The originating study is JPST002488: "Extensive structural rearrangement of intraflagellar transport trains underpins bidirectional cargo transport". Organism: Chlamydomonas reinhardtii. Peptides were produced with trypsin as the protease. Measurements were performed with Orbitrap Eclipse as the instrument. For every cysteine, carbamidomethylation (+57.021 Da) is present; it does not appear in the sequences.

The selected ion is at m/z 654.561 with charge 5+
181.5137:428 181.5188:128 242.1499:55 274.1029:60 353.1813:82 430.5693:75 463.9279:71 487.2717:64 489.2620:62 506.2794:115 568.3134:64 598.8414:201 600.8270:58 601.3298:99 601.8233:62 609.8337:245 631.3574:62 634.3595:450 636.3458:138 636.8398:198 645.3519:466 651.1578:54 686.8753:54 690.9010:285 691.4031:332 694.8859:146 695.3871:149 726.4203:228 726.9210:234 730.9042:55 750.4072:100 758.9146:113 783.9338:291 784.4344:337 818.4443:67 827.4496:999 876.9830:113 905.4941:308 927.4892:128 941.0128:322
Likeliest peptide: QLQLQTHALGQAVAGVSDALALRPELGDQLR
Confidence: highly likely
Other candidates: none
Molecular formula: C141H238N44O45
Calculated mass: 3267.7688 Da
Matched intensity: 82%
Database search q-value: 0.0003
Taxon: Chlamydomonas reinhardtii
Order not shown by the fragments: Q1-L2, Q3-Q11, L22-R23, P24-R31
Assigned peaks:
181.5137 428 ?
181.5188 128 ?
242.1499 55 b2
274.1029 60 int. SDA
353.1813 82 b3-NH3
430.5693 75 ?
463.9279 71 ?
487.2717 64 ?
489.2620 62 ?
506.2794 115 ?
568.3134 64 ?
598.8414 201 y10++
600.8270 58 b11-H2O++
601.3298 99 ?
601.8233 62 ?
609.8337 245 b11++
631.3574 62 ?
634.3595 450 y11++
636.3458 138 b12-H2O++
636.8398 198 b12-NH3++
645.3519 466 b12++
651.1578 54 parent-NH3^5
686.8753 54 ?
690.9010 285 y12++
691.4031 332 y12++ M+1
694.8859 146 b13++
695.3871 149 b13++ M+1
726.4203 228 y13++
726.9210 234 y13++ M+1
730.9042 55 ?
750.4072 100 b15-NH3++
758.9146 113 b15++
783.9338 291 y14++
784.4344 337 y14++ M+1
818.4443 67 y15-H2O++
827.4496 999 y15++
876.9830 113 y16++
905.4941 308 y17++
927.4892 128 y8
941.0128 322 y18++